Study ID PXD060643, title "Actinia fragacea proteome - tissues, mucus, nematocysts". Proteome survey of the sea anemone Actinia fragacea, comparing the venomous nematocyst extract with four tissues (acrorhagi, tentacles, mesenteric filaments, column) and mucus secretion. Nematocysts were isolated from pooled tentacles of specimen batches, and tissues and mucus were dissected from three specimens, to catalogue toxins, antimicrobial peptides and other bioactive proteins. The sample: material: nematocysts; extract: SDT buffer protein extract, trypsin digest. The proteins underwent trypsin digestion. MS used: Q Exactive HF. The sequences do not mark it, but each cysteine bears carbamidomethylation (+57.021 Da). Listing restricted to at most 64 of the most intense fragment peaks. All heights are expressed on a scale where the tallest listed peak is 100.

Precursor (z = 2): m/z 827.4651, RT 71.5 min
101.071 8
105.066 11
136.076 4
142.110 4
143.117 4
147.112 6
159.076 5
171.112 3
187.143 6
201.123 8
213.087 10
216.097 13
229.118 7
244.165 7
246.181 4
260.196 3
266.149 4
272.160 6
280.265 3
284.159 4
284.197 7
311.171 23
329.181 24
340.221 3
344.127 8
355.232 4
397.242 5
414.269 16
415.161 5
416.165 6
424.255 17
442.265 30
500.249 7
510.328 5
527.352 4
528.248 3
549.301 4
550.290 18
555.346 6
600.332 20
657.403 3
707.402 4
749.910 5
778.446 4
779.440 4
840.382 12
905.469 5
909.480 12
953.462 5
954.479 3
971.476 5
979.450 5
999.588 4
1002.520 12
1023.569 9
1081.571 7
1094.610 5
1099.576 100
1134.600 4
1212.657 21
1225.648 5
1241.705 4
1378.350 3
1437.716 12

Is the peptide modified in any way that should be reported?
No reportable modification.

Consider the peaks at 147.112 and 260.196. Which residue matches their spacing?
The gap is 113.084, which matches leucine or isoleucine (L/I), residue mass 113.084.

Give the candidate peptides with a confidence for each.
SALGILPPASFPQDLK (confidence 0.99)

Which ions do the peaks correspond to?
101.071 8 immonium Q
105.066 11 n/a
136.076 4 n/a
142.110 4 n/a
143.117 4 int(LG-CO)
147.112 6 y1
159.076 5 b2
171.112 3 int(LG)
187.143 6 n/a
201.123 8 int(DL-CO)
213.087 10 n/a
216.097 13 n/a
229.118 7 int(DL)
244.165 7 a3
246.181 4 n/a
260.196 3 y2
266.149 4 int(PPA)
272.160 6 b3
280.265 3 n/a
284.159 4 n/a
284.197 7 int(LGI)
311.171 23 b4-H2O
329.181 24 b4
340.221 3 n/a
344.127 8 n/a
355.232 4 int(ALGI)
397.242 5 n/a
414.269 16 a5
415.161 5 n/a
416.165 6 n/a
424.255 17 b5-H2O
442.265 30 b5
500.249 7 int(PPASF)
510.328 5 n/a
527.352 4 a6
528.248 3 n/a
549.301 4 n/a
550.290 18 y10^2
555.346 6 b6
600.332 20 y5
657.403 3 n/a
707.402 4 n/a
749.910 5 n/a
778.446 4 n/a
779.440 4 n/a
840.382 12 n/a
905.469 5 y8
909.480 12 n/a
953.462 5 n/a
954.479 3 n/a
971.476 5 n/a
979.450 5 n/a
999.588 4 n/a
1002.520 12 y9
1023.569 9 n/a
1081.571 7 y10-H2O
1094.610 5 n/a
1099.576 100 y10
1134.600 4 n/a
1212.657 21 y11
1225.648 5 n/a
1241.705 4 n/a
1378.350 3 n/a
1437.716 12 n/a